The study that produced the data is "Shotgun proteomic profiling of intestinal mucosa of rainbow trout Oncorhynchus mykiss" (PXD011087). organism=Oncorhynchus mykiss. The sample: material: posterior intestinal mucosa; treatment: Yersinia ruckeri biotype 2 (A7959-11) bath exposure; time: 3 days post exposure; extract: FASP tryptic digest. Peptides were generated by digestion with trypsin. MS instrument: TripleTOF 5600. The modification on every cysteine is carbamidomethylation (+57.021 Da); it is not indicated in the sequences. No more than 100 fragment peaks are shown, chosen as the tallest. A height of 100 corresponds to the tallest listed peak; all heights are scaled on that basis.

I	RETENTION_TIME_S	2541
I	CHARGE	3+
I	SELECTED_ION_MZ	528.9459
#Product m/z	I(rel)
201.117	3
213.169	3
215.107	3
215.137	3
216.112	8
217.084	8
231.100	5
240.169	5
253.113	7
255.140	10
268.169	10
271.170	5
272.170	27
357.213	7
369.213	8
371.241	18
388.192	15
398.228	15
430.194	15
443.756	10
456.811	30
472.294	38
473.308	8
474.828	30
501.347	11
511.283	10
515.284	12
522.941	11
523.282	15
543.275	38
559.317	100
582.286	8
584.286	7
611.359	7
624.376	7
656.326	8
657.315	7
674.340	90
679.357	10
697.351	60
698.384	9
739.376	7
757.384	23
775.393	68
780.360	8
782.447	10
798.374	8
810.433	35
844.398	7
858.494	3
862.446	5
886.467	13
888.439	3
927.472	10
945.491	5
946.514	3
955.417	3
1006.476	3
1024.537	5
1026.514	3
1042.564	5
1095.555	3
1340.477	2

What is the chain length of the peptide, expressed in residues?
It has 15 residues.

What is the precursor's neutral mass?
Multiplying (m/z − 1.00728) by 3 gives a neutral mass of 1583.816 Da.

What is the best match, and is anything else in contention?
GEKDIPGLTDSTVPR
How sure: secure

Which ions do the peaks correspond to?
215.14 (LT internal), 217.08 (TD internal), 255.14 (y2-NH3), 272.17 (y2), 357.21 (KDI internal), 369.21 (PGLT internal), 371.24 (y3), 430.19 (b4), 472.29 (y4), 515.28 (a5), 522.94 (precursor-H2O 3+), 543.28 (b5), 559.32 (y5), 656.33 (y6-H2O), 657.32 (y6-NH3), 674.34 (y6), 697.35 (b7), 757.38 (y7-H2O), 775.39 (y7), 810.43 (b8), 927.47 (y9-H2O), 945.49 (y9), 1024.54 (y10-H2O), 1026.51 (b10), 1042.56 (y10)

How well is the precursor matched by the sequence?
Error in ppm: +0.2 (calculated m/z 528.9458).